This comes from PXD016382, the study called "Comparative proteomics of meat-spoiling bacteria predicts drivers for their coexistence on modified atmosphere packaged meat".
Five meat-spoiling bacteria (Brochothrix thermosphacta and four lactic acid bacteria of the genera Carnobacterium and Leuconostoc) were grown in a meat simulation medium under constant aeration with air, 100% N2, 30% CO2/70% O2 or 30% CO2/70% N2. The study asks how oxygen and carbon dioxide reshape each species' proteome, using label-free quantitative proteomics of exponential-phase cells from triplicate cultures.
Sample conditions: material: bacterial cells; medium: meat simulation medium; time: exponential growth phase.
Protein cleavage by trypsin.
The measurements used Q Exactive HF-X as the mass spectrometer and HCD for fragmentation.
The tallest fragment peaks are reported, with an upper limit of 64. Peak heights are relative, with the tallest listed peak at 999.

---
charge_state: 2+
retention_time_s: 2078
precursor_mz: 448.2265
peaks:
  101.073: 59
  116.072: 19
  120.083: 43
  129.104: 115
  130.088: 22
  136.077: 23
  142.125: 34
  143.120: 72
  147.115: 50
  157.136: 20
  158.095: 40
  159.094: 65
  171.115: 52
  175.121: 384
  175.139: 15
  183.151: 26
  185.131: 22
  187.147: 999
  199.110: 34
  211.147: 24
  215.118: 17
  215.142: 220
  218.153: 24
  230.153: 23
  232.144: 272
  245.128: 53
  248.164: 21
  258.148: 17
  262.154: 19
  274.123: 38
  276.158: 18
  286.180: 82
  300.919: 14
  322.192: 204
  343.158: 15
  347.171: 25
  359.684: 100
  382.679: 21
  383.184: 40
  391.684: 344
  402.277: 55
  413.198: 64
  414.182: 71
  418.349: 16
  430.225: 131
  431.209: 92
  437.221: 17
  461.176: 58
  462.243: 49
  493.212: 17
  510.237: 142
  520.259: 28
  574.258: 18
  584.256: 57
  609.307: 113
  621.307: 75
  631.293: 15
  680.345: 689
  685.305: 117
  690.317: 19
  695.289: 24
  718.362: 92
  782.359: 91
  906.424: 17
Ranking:
* IPTM[Oxidation]DFR (confidence 99%)
Mods: oxidation on M4
Theoretical neutral mass: 894.4269 Da
Intensity explained: 31%
Backbone bonds with an ion: 6 of 6
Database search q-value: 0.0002
Species: Carnobacterium maltaromaticum
Stretches of unproven order: none
Identified fragments:
175.121 y1+ +R
322.192 y2+ +F
437.221 y3+ +D
584.256 y4+ +M[Oxidation]
685.305 y5+ +T
343.158 y5++
782.359 y6+ +P
391.684 y6++
211.147 b2+ +IP
574.258 b5+ +TM[Oxidation]D
158.095 y1-NH3+
520.259 y4-CH4SO+
621.307 y5-CH4SO+
718.362 y6-CH4SO+
359.684 y6-CH4SO++
382.679 y6-H2O++
183.151 a2+
461.176 internal-PTM[Oxidation]D
120.083 imm F